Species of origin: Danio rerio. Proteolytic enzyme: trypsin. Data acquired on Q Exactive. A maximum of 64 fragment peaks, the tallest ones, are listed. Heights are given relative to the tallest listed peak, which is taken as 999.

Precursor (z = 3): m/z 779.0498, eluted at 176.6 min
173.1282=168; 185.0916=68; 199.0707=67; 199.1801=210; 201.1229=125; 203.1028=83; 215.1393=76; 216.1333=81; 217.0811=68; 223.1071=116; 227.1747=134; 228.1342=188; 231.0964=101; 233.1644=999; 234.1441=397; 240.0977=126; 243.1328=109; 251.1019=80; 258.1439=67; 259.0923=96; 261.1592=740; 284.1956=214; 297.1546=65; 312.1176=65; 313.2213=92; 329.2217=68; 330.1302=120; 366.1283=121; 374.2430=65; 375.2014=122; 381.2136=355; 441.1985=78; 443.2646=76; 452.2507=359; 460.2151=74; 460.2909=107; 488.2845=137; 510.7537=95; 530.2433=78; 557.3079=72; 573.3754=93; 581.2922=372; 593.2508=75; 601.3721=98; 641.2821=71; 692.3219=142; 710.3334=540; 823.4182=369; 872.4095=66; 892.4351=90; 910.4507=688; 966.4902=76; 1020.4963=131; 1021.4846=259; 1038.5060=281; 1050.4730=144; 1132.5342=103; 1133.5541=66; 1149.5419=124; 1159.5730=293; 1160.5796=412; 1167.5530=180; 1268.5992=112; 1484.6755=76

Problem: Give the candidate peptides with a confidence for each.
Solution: LFIGGLSYDTTEQSLEEAFSK
Confidence: firm
Could also be: none found

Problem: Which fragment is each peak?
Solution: 234.1441 is y2, 381.2136 is y3, 452.2507 is y4, 581.2922 is y5, 710.3334 is y6, 823.4182 is y7, 910.4507 is y8, 1038.5060 is y9, 1167.5530 is y10, 1268.5992 is y11, 1484.6755 is y13, 261.1592 is b2, 374.2430 is b3, 488.2845 is b5, 601.3721 is b6, 966.4902 is b9, 216.1333 is y2-H2O, 692.3219 is y6-H2O, 892.4351 is y8-H2O, 1020.4963 is y9-H2O, 1021.4846 is y9-NH3, 510.7537 is y9-H2O++, 1149.5419 is y10-H2O, 233.1644 is a2, 460.2909 is a5, 573.3754 is a6, 173.1282 is internal LS-CO, 185.0916 is internal TT-H2O, 199.0707 is internal DT-H2O, 201.1229 is internal LS, 203.1028 is internal TT, 215.1393 is internal LE-CO, 217.0811 is internal DT, 223.1071 is internal SY-CO, 228.1342 is internal IGG, 231.0964 is internal TE, 243.1328 is internal LE, 251.1019 is internal SY, 258.1439 is internal GLS, 259.0923 is internal EE, 312.1176 is internal EEA-H2O, 330.1302 is internal EEA, 366.1283 is internal SYD, 375.2014 is internal FIGG

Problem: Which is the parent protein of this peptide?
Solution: Cold inducible RNA binding protein b isoform X1 (cirbpb, A0AC58IF24), residues 7 to 27.

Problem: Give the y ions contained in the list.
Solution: y2, y3, y4, y5, y6, y7, y8, y9, y10, y11 and y13.

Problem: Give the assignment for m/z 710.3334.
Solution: m/z 710.3334 is y6: the last 6 residues (EEAFSK), charge 1+.

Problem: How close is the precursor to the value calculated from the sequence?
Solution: Calculated m/z: 779.0495; error: +0.4 ppm.